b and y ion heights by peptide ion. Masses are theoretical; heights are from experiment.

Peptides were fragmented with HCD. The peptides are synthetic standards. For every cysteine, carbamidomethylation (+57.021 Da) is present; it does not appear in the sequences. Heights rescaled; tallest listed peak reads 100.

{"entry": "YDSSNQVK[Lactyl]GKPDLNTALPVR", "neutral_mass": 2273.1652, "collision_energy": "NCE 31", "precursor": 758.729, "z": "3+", "mzs": [175.119, 186.124, 274.187, 279.098, 366.130, 371.240, 453.162, 484.324, 499.785, 526.238, 548.311, 555.361, 567.205, 640.870, 656.409, 695.263, 696.326, 740.928, 770.452, 790.462, 794.332, 854.491, 883.536, 911.513, 952.473, 955.029, 994.448, 998.545, 1051.469, 1056.058, 1095.616, 1223.711, 1280.732, 1480.848, 1504.728, 1579.917], "intensities": [40, 33, 9, 75, 14, 46, 3, 22, 2, 1, 19, 20, 3, 29, 17, 5, 1, 58, 23, 47, 7, 13, 17, 11, 2, 29, 4, 31, 1, 21, 100, 7, 18, 8, 1, 2], "ann": ["y1", "y3²⁺", "y2", "b2", "b3", "y3", "b4", "y4", "y9²⁺", "b9²⁺", "y10²⁺", "y5", "b5", "y12²⁺", "y6", "b6", "b12²⁺", "y13²⁺", "y7", "y14²⁺", "b7", "y15²⁺", "y8", "y16²⁺", "b17²⁺", "y17²⁺", "b8", "y18²⁺", "b9", "y19²⁺", "y10", "y11", "y12", "y13", "b13", "y14"]}

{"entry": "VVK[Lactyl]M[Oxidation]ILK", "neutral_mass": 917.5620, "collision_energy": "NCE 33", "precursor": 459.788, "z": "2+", "mzs": [147.113, 199.144, 260.197, 360.720, 373.281, 399.260, 410.254, 520.316, 546.296, 659.380, 720.432, 819.501], "intensities": [53, 23, 30, 3, 19, 12, 19, 19, 8, 4, 100, 45], "ann": ["y1", "b2", "y2", "y5²⁺", "y3", "b3", "y6²⁺", "y4", "b4", "b5", "y5", "y6"]}

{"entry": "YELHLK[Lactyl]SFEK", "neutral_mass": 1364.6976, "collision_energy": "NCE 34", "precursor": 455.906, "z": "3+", "mzs": [147.113, 276.155, 293.113, 423.224, 480.761, 510.256, 537.303, 543.256, 601.824, 656.340, 710.372, 823.456, 856.456, 943.488, 960.515], "intensities": [71, 21, 17, 21, 100, 60, 16, 9, 5, 7, 73, 100, 5, 5, 24], "ann": ["y1", "y2", "b2", "y3", "y7²⁺", "y4", "y8²⁺", "b4", "y9²⁺", "b5", "y5", "y6", "b6", "b7", "y7"]}

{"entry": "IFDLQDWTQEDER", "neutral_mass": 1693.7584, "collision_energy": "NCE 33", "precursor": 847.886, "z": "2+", "mzs": [175.119, 261.160, 304.162, 376.187, 419.188, 489.271, 548.231, 617.329, 676.290, 732.356, 777.337, 963.417, 1078.444, 1206.502, 1319.586, 1434.613, 1581.682], "intensities": [31, 25, 64, 99, 14, 6, 11, 3, 21, 3, 52, 83, 100, 64, 31, 54, 9], "ann": ["y1", "b2", "y2", "b3", "y3", "b4", "y4", "b5", "y5", "b6", "y6", "y7", "y8", "y9", "y10", "y11", "y12"]}

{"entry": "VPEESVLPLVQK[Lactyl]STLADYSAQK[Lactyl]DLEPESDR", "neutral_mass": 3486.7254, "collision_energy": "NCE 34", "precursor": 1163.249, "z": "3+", "mzs": [175.119, 197.128, 290.146, 326.171, 377.178, 455.214, 506.221, 542.246, 603.273, 641.314, 696.393, 732.316, 754.398, 790.432, 845.400, 960.427, 964.535, 1063.603, 1160.543, 1191.662, 1264.660, 1288.602, 1359.639, 1391.778, 1446.671, 1609.734, 1724.761, 1795.798], "intensities": [17, 2, 3, 3, 10, 4, 2, 10, 100, 11, 11, 19, 19, 2, 14, 18, 9, 9, 15, 7, 3, 7, 13, 2, 10, 7, 4, 4], "ann": ["y1", "b2", "y2", "b3", "y3", "b4", "y4", "b5", "y5", "b6", "b12²⁺", "y6", "b7", "b14²⁺", "y7", "y8", "b9", "b10", "y9", "b11", "b22²⁺", "y10", "y11", "b12", "y12", "y13", "y14", "y15"]}